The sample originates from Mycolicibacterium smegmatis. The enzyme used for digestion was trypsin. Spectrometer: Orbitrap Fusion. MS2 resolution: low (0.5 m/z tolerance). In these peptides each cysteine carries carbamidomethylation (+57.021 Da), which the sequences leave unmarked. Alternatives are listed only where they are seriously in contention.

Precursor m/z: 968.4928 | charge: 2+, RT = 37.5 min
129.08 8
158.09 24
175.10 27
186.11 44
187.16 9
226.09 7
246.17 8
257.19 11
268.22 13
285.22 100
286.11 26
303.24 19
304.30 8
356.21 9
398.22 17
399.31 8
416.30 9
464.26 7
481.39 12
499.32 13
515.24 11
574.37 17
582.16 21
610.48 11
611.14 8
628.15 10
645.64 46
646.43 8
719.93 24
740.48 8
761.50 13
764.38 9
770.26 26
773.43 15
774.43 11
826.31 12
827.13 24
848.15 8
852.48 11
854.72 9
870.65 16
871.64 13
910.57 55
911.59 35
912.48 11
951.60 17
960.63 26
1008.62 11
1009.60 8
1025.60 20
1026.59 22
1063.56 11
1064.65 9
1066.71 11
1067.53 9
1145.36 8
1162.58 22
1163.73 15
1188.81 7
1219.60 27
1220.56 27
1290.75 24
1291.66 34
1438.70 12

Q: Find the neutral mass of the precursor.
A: 1934.971 Da = 2 × (m/z − 1.00728).

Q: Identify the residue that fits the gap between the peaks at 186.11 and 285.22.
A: The separation is 99.11, consistent with valine (V) at residue mass 99.07.

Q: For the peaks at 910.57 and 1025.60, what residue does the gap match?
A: Spacing 115.03 -> aspartate (D), residue mass 115.03.

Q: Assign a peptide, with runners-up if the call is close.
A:
#1 NAVLTFAGHDHQASALGAR	99%

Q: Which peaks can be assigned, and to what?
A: 158.09: a2 or y1-NH3, 175.10: y1, 186.11: b2, 246.17: y2, 257.19: a3, 268.22: b3-NH3, 285.22: b3, 303.24: y3, 398.22: b4, 416.30: y4, 481.39: b5-H2O, 499.32: b5, 574.37: y6, 610.48: y12++, 645.64: y13++ or y7, 773.43: y8, 774.43: b8, 910.57: y9, 911.59: y9 iso1, 1008.62: b10-H2O or y10-NH3, 1025.60: y10, 1026.59: b10, 1162.58: y11, 1163.73: y11 iso1, 1219.60: y12, 1290.75: y13, 1291.66: b12

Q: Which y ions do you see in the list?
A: y1, y2, y3, y4, y6, y8, y9, y10, y11, y12 and y13.

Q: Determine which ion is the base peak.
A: The peak at m/z 285.22 is b3: the first 3 residues (NAV), charge 1+.